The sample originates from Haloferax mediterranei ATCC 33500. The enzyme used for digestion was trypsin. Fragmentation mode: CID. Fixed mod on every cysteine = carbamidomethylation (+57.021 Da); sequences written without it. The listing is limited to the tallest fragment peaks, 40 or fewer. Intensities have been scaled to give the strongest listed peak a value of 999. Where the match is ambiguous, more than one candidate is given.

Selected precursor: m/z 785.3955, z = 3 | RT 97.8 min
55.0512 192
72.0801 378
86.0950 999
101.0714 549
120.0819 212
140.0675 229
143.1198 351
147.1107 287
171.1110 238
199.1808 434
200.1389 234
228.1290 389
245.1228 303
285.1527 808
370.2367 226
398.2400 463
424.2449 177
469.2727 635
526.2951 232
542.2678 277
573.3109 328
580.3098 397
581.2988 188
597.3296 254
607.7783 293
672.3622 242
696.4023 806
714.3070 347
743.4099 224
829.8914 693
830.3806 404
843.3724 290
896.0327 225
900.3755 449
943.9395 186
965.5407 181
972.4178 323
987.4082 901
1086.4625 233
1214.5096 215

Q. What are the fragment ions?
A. y4 (542.2678); y6 (714.3070); y8 (900.3755); y9 (987.4082); y10 (1086.4625); y11(2+) (607.7783); y15(2+) (829.8914); b2 (171.1110); b3 (285.1527); b4 (398.2400); b5 (469.2727); b6 (526.2951); b7 (597.3296); b8 (696.4023); b7-NH3 (580.3098); a2 (143.1198); PFSLQV internal (672.3622); V immonium (72.0801); L/I immonium (86.0950); Q immonium (101.0714); F immonium (120.0819)

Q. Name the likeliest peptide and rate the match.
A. AVNLAGAVPFSLQVSGEGDFGYR
Certainty: 99%
Also possible: nothing close

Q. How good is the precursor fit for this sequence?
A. The computed m/z is 785.3974; the error is therefore -2.4 ppm.

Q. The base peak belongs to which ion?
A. The ion L/I immonium accounts for m/z 86.0950: the immonium ion of leucine or isoleucine.

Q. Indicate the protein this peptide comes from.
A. Phosphonate ABC transporter, periplasmic phosphonate-binding protein (phnD1, I3R6I7), residues 183 to 205; the same sequence is also encoded elsewhere (other genes: 1).

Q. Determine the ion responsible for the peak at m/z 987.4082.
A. m/z 987.4082 corresponds to y9, i.e. the last 9 residues (SGEGDFGYR), charge 1+.